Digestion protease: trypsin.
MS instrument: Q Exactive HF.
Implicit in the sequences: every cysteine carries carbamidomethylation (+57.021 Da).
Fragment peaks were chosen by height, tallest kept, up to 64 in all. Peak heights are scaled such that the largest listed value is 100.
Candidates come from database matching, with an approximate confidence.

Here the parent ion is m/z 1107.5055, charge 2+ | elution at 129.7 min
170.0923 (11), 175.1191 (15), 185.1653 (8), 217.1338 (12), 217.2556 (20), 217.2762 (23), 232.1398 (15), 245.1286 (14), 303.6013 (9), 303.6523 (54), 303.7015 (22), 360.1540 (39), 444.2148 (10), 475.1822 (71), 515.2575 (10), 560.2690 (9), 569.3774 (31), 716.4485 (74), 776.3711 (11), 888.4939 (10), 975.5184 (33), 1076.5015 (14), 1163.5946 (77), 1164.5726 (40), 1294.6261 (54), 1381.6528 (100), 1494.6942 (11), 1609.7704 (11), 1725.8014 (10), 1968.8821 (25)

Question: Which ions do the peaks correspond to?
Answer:
mz,ion
175.1191,y1
217.1338,internal-PF-CO
245.1286,internal-PF
360.1540,internal-PFD
475.1822,internal-PFDD
569.3774,y5
716.4485,y6
888.4939,y8
975.5184,y9
1163.5946,y11
1294.6261,y12
1381.6528,y13
1609.7704,y15
1968.8821,y18

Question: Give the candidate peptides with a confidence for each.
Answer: NMPFDDLSMGMSGDFPIAIR, 0.99

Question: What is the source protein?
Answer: Pyridoxal phosphate homeostasis protein (IGS65_005175, A0AAX1K0M3), residues 190 to 209.

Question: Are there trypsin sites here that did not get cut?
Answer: No missed sites.

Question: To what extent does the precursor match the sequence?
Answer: The calculated m/z equals 1107.5050; accordingly, the error equals +0.4 ppm.